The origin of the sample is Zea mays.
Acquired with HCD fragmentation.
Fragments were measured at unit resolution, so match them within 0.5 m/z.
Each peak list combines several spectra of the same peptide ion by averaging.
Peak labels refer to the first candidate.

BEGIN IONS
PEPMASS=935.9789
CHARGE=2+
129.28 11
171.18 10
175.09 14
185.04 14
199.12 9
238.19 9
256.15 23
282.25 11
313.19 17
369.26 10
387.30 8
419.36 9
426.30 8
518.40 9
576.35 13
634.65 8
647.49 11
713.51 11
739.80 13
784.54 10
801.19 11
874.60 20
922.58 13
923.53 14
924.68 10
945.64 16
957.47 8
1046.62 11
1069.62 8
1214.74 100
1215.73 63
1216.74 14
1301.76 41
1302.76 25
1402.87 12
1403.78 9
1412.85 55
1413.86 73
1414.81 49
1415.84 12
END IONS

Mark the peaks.
175.09: y1 +R, 518.40: y4 +ELT, 647.49: y5 +E, 874.60: y8 +GAV, 945.64: y9 +A, 1046.62: y10 +T, 1214.74: y12 +PA, 1301.76: y13 +S, 1402.87: y14 +T, 801.19: y16 2+ +PT, 1215.73: y12 isotope, 1302.76: y13 isotope, 1403.78: y14 isotope

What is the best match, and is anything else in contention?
{"AAAGPTTSPATAGAVEELTR": 0.99}

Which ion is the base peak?
The m/z 1214.74 peak is y12, meaning the last 12 residues (PATAGAVEELTR), charge 1+.